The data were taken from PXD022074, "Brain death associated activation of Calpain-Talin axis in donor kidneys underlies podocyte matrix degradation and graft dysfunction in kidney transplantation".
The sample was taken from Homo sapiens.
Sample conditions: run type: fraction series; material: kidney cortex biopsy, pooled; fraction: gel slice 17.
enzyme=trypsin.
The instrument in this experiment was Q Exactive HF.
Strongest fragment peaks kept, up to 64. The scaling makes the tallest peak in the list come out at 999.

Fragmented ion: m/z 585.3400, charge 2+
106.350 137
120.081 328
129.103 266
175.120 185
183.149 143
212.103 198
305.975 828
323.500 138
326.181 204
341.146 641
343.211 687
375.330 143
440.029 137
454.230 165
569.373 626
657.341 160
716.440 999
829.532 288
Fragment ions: {"y1": 175.120, "y3": 343.211, "y5": 569.373, "y6": 716.440, "y7": 829.532, "b2": 212.103, "b3": 341.146, "b4": 454.230, "y3-NH3": 326.181, "imm. F": 120.081}
Match: (+26.02)-QGEIFLLPAR
Confidence: 90%
Calculated monoisotopic mass: 1168.6604 Da | Precursor error: +4.3 ppm | Bonds covered: 6 of 9 | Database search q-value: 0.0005 | Protein match: 3-hydroxyanthranilate 3,4-dioxygenase (HAAO, P46952) | Order not fixed by the main ion series: Q1-G2, P8-A9